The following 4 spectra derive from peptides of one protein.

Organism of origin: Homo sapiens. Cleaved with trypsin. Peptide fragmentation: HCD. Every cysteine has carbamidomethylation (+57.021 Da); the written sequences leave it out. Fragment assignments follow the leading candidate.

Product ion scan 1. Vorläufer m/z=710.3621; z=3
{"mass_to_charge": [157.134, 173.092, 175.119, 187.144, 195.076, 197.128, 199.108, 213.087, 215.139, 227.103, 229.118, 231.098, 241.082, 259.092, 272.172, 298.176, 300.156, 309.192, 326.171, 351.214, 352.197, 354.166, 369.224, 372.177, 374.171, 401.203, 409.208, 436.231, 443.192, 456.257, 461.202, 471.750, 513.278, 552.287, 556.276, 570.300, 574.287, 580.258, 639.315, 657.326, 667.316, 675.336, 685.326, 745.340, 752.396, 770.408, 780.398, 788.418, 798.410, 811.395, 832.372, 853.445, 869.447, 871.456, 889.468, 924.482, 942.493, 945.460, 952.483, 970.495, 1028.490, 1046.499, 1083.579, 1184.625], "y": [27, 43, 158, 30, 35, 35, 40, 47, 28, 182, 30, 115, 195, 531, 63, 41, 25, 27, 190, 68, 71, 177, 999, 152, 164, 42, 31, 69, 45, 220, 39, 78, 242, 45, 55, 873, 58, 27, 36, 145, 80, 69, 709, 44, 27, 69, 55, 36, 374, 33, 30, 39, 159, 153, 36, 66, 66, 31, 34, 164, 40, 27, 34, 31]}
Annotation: 173.092 -> internal-TA; 175.119 -> y1; 187.144 -> internal-LT-CO; 197.128 -> internal-LT-H2O; 199.108 -> internal-PE-CO; 215.139 -> internal-LT; 227.103 -> internal-PE; 229.118 -> internal-LD; 231.098 -> a2; 241.082 -> b2-H2O; 259.092 -> b2; 272.172 -> y2; 300.156 -> internal-ALD; 351.214 -> y3-H2O; 352.197 -> y3-NH3; 354.166 -> b3-H2O; 369.224 -> y3; 372.177 -> b3; 374.171 -> internal-PEF; 401.203 -> internal-TALD; 456.257 -> y4; 461.202 -> internal-PEFS; 513.278 -> y5; 552.287 -> y6-H2O; 570.300 -> y6; 574.287 -> internal-PEFSL; 580.258 -> b5-H2O; 667.316 -> y7-H2O; 675.336 -> internal-PEFSLT; 685.326 -> y7; 745.340 -> b6; 780.398 -> y8-H2O; 798.410 -> y8; 832.372 -> b7; 869.447 -> y9; 945.460 -> b8; 952.483 -> y10-H2O; 970.495 -> y10; 1028.490 -> b9-H2O; 1046.499 -> b9; 1083.579 -> y11; 1184.625 -> y12
Sequence: EEIPEFSLTLTALDGGSPPR
Confidence in the match: 99%

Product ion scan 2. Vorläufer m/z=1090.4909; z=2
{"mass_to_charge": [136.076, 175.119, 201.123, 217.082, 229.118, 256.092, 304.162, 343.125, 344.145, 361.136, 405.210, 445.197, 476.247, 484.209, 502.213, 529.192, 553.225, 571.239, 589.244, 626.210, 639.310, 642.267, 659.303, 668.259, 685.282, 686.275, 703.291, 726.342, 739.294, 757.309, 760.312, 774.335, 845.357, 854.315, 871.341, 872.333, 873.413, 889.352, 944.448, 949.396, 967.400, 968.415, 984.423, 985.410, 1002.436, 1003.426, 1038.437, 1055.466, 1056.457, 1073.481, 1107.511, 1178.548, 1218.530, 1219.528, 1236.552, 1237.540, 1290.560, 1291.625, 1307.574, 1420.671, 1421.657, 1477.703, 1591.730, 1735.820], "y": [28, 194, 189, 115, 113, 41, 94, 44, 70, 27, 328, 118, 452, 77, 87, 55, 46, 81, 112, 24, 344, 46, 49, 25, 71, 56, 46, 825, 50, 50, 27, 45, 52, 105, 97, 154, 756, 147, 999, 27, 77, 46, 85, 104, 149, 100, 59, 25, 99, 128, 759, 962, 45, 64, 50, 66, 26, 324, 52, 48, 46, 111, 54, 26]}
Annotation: 136.076 -> imm. Y; 175.119 -> y1; 201.123 -> a2; 217.082 -> internal-DT; 229.118 -> b2; 304.162 -> y2; 344.145 -> b3; 361.136 -> internal-DTGS; 405.210 -> y3; 445.197 -> b4; 476.247 -> y4; 484.209 -> b5-H2O; 502.213 -> b5; 571.239 -> b6-H2O; 589.244 -> b6; 639.310 -> y5; 685.282 -> b7-H2O; 703.291 -> b7; 726.342 -> y6; 760.312 -> b8; 871.341 -> b9-H2O; 872.333 -> b9-NH3; 873.413 -> y7; 889.352 -> b9; 944.448 -> y8; 984.423 -> b10-H2O; 985.410 -> b10-NH3; 1002.436 -> b10; 1055.466 -> b11-H2O; 1056.457 -> b11-NH3; 1073.481 -> b11; 1107.511 -> y9; 1178.548 -> y10; 1218.530 -> b12-H2O; 1219.528 -> b12-H2O 13C; 1236.552 -> b12; 1290.560 -> b13-NH3; 1291.625 -> y11; 1307.574 -> b13; 1420.671 -> y12; 1477.703 -> y13; 1591.730 -> y14
Sequence: DLDTGSNGEIAYAFSYATER
Confidence in the match: 99%

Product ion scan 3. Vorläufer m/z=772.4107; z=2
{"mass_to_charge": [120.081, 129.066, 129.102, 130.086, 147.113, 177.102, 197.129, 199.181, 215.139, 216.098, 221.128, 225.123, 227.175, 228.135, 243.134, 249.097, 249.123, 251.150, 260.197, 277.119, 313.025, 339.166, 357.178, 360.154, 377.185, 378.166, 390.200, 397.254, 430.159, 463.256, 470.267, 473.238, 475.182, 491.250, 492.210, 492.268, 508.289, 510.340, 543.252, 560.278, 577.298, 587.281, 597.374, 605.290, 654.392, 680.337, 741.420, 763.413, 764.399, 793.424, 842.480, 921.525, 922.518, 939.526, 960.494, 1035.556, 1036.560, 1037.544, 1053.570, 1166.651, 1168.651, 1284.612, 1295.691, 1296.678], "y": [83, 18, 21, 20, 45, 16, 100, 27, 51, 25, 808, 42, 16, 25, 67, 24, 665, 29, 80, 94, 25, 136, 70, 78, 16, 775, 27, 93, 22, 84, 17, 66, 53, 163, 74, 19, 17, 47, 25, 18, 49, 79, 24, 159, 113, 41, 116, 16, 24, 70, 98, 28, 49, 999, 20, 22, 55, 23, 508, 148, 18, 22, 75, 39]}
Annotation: 120.081 -> imm. F; 129.102 -> y1-H2O; 130.086 -> y1-NH3; 147.113 -> y1; 215.139 -> internal-Q[Deamidated]I-CO; 221.128 -> a2; 228.135 -> internal-IN; 243.134 -> internal-Q[Deamidated]I; 249.123 -> b2; 251.150 -> internal-LH; 260.197 -> y2; 277.119 -> internal-FQ[Deamidated]; 357.178 -> internal-Q[Deamidated]IN; 360.154 -> b3-H2O; 378.166 -> b3; 390.200 -> internal-FQ[Deamidated]I; 397.254 -> y3; 463.256 -> a4; 470.267 -> y9^2+; 473.238 -> b4-H2O; 491.250 -> b4; 510.340 -> y4; 577.298 -> a5; 587.281 -> b5-H2O; 597.374 -> y5; 605.290 -> b5; 654.392 -> y6; 741.420 -> y7; 842.480 -> y8; 921.525 -> y9-H2O; 939.526 -> y9; 1035.556 -> y10-H2O; 1053.570 -> y10; 1166.651 -> y11; 1284.612 -> b12; 1295.691 -> y12
Sequence: TFQ[Deamidated]INPTSGSLHLK
Confidence in the match: 99%

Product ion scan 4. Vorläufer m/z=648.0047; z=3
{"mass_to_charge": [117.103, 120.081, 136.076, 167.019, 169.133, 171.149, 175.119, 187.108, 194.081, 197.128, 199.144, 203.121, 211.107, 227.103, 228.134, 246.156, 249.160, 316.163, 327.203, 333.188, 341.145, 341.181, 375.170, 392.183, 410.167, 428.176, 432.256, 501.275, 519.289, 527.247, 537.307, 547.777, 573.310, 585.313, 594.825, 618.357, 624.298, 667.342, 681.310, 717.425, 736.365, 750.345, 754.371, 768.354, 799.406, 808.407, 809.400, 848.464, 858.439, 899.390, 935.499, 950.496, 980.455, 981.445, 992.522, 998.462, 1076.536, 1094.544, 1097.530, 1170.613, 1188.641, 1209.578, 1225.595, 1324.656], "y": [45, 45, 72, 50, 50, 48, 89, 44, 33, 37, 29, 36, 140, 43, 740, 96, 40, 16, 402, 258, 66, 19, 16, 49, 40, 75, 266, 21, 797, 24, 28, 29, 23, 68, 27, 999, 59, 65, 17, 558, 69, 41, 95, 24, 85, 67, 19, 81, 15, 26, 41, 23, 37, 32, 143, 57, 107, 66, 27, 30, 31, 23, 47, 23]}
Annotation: 169.133 -> internal-VP-CO; 171.149 -> internal-VV-CO; 175.119 -> y1; 187.108 -> internal-VS; 197.128 -> internal-VP; 199.144 -> internal-VV; 211.107 -> b2-NH3; 227.103 -> internal-PE; 228.134 -> b2; 246.156 -> y2; 316.163 -> y3-NH3; 327.203 -> b3; 333.188 -> y3; 341.145 -> internal-PEN; 341.181 -> internal-SPVG; 375.170 -> internal-VGSM; 428.176 -> internal-PENS; 432.256 -> y4; 501.275 -> y5-H2O; 519.289 -> y5; 594.825 -> y12^2+; 618.357 -> y6; 624.298 -> internal-PENSPV; 667.342 -> b6; 717.425 -> y7; 736.365 -> b7-H2O; 754.371 -> b7; 799.406 -> y16-H2O^2+; 808.407 -> y16^2+; 848.464 -> y8; 935.499 -> y9; 950.496 -> b9; 992.522 -> y10; 1076.536 -> b11-H2O; 1094.544 -> b11; 1188.641 -> y12; 1225.595 -> b12; 1324.656 -> b13
Sequence: VQVPENSPVGSMVVSVSAR
Confidence in the match: 99%

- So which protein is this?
  Protocadherin beta-7 (PCDHB7, Q9Y5E2).

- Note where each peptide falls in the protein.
  EEIPEFSLTLTALDGGSPPR (203-222), VQVPENSPVGSMVVSVSAR (249-267), DLDTGSNGEIAYAFSYATER (268-287), TFQINPTSGSLHLK (291-304).

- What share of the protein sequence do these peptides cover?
  Sequence coverage is 9% (73 of 793 residues).